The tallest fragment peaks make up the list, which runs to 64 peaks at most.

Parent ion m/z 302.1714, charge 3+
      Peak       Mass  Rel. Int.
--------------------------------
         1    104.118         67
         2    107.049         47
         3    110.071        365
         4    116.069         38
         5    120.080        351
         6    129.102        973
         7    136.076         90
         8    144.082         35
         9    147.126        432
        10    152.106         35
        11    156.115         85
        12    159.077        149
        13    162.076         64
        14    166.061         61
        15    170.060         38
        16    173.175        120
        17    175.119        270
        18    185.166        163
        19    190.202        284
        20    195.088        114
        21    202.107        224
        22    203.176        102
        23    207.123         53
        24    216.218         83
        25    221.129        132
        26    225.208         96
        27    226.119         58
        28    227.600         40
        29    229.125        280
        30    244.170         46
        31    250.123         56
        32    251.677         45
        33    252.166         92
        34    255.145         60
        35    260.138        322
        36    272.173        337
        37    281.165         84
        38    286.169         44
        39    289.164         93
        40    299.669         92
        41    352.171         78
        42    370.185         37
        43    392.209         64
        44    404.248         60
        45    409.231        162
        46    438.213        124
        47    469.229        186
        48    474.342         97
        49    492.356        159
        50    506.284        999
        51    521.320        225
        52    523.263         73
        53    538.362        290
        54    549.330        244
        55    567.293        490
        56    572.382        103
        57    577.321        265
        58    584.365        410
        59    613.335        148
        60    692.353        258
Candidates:
1. VLDAPHPR (confidence 99%)
Modified residues: none; Formula: C40H65N13O11; Monoisotopic mass: 903.4926 Da; Mass error: -0.3 ppm; Share of listed intensity explained: 29%
Fragment matches: 110.07 (Imm-H), 175.12 (y(1)), 185.17 (a(2)), 255.15 (y(2)-NH3), 272.17 (y(2)), 289.16 (y(5)++), 392.21 (y(3)-NH3), 409.23 (y(3)), 506.28 (y(4)), 577.32 (y(5)), 692.35 (y(6))

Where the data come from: The enzyme used for digestion was trypsin.